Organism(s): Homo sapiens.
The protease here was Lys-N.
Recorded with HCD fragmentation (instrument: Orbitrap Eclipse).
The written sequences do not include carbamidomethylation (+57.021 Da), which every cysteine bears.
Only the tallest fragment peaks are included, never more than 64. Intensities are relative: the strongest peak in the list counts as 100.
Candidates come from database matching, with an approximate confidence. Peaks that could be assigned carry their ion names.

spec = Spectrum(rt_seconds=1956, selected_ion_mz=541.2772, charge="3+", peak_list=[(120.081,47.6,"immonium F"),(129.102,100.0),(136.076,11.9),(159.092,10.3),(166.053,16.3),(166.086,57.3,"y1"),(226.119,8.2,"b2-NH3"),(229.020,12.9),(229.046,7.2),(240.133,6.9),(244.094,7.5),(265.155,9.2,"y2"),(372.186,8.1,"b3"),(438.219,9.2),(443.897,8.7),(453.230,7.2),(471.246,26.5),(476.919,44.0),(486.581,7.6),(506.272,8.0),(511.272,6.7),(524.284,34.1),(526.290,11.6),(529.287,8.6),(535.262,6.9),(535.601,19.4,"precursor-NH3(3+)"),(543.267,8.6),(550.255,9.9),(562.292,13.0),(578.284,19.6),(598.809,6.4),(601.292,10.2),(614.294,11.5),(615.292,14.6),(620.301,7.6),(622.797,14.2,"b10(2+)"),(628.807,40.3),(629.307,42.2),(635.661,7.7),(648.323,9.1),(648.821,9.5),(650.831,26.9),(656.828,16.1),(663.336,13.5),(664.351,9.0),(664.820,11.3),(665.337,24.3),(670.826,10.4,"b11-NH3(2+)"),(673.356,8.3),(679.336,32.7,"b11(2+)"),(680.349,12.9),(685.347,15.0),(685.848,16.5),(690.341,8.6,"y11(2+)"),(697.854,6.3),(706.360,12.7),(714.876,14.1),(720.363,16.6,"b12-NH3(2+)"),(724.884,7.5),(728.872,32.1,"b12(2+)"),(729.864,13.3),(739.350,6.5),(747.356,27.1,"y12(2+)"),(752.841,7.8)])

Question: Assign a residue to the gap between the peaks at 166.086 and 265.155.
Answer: The observed gap, 99.069, agrees with the residue mass of valine (V), 99.068.

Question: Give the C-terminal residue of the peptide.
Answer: Phenylalanine, written F.

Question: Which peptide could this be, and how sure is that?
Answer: KNENESEKRELVF (prob. 99%)

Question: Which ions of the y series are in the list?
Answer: y1, y2, y11 and y12.

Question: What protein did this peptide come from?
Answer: Eukaryotic translation initiation factor 1A, Y-chromosomal (EIF1AY, O14602), residues 16 to 28 (other genes whose proteins hold it: 1).